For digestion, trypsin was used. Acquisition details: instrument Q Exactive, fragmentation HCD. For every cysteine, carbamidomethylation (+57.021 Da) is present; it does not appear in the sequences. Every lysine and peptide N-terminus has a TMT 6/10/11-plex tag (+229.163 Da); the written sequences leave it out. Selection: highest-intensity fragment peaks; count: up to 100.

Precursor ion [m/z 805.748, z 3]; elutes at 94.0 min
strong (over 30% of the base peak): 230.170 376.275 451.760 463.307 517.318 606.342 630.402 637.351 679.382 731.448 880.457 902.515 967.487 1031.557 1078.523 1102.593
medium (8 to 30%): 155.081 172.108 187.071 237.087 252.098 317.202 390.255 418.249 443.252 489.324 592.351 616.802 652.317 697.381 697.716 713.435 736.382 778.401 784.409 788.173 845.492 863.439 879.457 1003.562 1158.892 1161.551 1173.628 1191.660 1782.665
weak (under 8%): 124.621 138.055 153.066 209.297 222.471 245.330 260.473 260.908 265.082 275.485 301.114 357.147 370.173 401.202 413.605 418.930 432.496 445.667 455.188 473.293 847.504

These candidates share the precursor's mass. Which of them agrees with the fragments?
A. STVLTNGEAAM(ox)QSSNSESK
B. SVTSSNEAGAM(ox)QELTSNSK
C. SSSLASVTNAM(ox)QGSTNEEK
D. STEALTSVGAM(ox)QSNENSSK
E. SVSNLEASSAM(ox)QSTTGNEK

Answer: A, STVLTNGEAAM(ox)QSSNSESK. Series b and y, matched ions: 16 for A, 4 for B, 2 for C, 4 for D and 2 for E.

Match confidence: 90%
Explained peaks:
m/z 187.071: internal GE
m/z 230.170: tag ion
m/z 301.114: internal NGE
m/z 317.202: b1
m/z 376.275: y1
m/z 390.255: a2
m/z 418.249: b2
m/z 463.307: y2
m/z 489.324: a3
m/z 517.318: b3
m/z 592.351: y3
m/z 630.402: b4
m/z 679.382: y4
m/z 713.435: b5-H2O
m/z 731.448: b5
m/z 784.409: p-CH4SO³⁺
m/z 845.492: b6
m/z 880.457: y6
m/z 902.515: b7
m/z 967.487: y7
m/z 1003.562: a8
m/z 1031.557: b8
m/z 1078.523: y8-NH3
m/z 1102.593: b9
m/z 1173.628: b10